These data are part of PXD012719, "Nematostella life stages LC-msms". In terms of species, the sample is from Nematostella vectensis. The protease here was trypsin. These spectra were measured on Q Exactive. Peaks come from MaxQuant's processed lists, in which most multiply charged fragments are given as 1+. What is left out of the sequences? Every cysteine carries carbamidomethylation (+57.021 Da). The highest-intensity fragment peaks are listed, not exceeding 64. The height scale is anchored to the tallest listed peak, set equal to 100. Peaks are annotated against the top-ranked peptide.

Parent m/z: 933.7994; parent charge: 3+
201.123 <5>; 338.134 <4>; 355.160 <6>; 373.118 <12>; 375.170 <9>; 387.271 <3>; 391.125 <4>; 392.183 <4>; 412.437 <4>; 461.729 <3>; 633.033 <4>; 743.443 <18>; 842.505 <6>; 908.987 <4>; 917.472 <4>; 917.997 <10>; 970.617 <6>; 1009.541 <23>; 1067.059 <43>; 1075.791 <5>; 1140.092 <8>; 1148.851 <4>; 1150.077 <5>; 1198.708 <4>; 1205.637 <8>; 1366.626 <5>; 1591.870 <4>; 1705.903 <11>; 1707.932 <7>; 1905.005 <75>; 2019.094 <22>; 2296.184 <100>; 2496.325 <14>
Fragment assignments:
mz,ion
387.271,y3
743.443,y6
842.505,y7
970.617,y8
1198.708,y10
1591.870,y13
1705.903,y14
917.472,y15++
1905.005,y16
1009.541,y17++
1067.059,y18++
2296.184,y19
2496.325,y21
391.125,b4
908.987,y15-NH3++
1140.092,y19-NH3++
373.118,b4-H2O
201.123,int SL
392.183,int LYD
Peptide call: GDMSLYDLAQNTEYLDKVLNEVLR, probability 99%
Mods: none
Molecular formula: C122H195N31O42S
Mass error: -1.2 ppm
Protein match: Cytochrome P450 (NEMVEDRAFT_v1g176140, A7T162)
Organism: Nematostella vectensis
Neutral mass: 2798.376 Da
Residues the ladder does not order: G1-M3, T12-Y14, L15-D16, L19-E21, V22-R24